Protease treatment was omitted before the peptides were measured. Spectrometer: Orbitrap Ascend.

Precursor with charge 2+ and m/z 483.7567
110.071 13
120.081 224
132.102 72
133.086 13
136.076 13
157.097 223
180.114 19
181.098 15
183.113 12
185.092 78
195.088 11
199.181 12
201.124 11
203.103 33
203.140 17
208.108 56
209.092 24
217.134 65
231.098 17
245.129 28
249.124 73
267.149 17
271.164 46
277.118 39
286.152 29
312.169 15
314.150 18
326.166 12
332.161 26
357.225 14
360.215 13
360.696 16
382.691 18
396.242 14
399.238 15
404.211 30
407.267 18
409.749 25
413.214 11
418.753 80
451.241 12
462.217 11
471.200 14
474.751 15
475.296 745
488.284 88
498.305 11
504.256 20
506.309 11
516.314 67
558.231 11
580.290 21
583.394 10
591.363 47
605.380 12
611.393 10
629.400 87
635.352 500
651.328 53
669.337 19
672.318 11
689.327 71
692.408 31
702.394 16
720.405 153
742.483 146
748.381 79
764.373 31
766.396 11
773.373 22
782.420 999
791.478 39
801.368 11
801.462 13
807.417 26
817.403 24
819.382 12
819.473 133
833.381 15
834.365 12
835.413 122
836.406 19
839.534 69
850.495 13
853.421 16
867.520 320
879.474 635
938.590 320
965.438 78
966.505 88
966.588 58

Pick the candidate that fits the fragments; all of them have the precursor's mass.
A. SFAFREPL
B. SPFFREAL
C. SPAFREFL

Pick B, SPFFREAL.

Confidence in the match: 0.99
Fragment matches:
132.102: y1
203.140: y2
488.284: y4
635.352: y5
782.420: y6
879.474: y7
185.092: b2
332.161: b3
764.373: b6
382.691: b6^2
835.413: b7
314.150: b3-H2O
817.403: b7-H2O
157.097: a2
807.417: a7
474.751: precursor-H2O^2
966.505: precursor
217.134: internal-PF-CO
245.129: internal-PF
286.152: internal-RE
504.256: internal-FREA
580.290: internal-FFRE
748.381: internal-PFFREA
120.081: imm. F